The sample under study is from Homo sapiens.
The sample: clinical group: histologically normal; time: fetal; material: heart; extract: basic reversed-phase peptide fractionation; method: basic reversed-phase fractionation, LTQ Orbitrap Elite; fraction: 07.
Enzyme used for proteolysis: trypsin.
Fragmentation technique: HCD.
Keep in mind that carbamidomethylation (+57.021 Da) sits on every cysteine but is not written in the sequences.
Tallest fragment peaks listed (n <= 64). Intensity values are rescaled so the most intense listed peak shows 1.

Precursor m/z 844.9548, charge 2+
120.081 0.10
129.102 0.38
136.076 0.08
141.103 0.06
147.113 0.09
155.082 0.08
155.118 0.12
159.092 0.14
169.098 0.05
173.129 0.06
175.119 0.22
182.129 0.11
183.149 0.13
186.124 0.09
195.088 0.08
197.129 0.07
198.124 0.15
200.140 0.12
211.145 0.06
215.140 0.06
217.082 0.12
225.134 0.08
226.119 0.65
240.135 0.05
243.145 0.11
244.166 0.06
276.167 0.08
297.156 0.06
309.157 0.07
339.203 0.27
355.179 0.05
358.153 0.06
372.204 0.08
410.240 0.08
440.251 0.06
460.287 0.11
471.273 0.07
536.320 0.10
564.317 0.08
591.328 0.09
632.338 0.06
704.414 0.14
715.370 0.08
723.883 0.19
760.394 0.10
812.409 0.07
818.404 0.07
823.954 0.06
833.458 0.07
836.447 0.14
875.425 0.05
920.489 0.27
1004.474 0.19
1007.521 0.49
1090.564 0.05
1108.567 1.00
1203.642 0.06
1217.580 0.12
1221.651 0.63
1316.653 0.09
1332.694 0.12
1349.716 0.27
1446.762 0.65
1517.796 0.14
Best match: (carb)-KAPQLTSSELMAITR
Estimated confidence: 0.99
Mods: carbamylation on the N-terminus | Molecular formula: C71H125N21O24S | Bond coverage: 13 of 14 | Source protein: Alpha-fetoprotein (AFP, P02771) | Taxon: Homo sapiens | Precursor neutral mass: 1687.895 Da
Peak identities: 141.103 = internal AP-CO; 169.098 = internal AP; 175.119 = y1; 197.129 = internal LT-H2O; 215.140 = internal LT; 217.082 = internal SE; 225.134 = b2-H2O; 226.119 = b2-NH3; 243.145 = b2; 276.167 = y2; 297.156 = internal APQ; 339.203 = internal PQL; 410.240 = internal APQL; 440.251 = internal PQLT; 460.287 = y4; 564.317 = b5-NH3; 591.328 = y5; 704.414 = y6; 715.370 = y13-NH3++; 723.883 = y13++; 833.458 = y7; 836.447 = precursor-NH3++; 920.489 = y8; 1007.521 = y9; 1090.564 = y10-H2O; 1108.567 = y10; 1203.642 = y11-H2O; 1221.651 = y11; 1332.694 = y12-NH3; 1349.716 = y12; 1446.762 = y13; 1517.796 = y14